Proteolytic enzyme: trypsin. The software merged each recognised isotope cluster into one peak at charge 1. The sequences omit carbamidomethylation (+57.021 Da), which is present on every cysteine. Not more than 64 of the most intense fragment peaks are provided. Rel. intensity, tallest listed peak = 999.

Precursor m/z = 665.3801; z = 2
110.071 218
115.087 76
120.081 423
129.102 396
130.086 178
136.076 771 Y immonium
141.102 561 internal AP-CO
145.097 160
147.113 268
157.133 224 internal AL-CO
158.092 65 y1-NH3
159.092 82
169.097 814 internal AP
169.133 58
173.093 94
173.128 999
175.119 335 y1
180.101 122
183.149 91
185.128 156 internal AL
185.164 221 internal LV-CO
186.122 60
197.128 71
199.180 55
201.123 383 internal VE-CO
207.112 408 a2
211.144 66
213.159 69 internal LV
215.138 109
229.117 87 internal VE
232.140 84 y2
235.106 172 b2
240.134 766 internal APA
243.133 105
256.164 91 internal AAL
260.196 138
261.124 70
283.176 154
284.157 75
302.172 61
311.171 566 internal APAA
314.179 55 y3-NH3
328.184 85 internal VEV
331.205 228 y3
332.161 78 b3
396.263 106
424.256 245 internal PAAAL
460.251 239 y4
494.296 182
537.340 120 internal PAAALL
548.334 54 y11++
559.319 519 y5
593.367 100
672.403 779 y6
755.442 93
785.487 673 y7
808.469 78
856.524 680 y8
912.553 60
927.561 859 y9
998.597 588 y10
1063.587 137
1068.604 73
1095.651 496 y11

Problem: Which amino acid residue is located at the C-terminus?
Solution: Arginine, i.e. R.

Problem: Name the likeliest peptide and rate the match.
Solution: YAPAAALLVEVGR (0.99)

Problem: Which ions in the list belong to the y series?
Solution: y1, y2, y3, y4, y5, y6, y7, y8, y9, y10 and y11.

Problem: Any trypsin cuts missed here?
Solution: There are none.

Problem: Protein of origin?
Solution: NBAS subunit of NRZ tethering complex isoform X2 (LOC118281808, A0A9R0EYA9, Spodoptera frugiperda), residues 1221 to 1233; the same sequence is also encoded elsewhere (other genes: 1).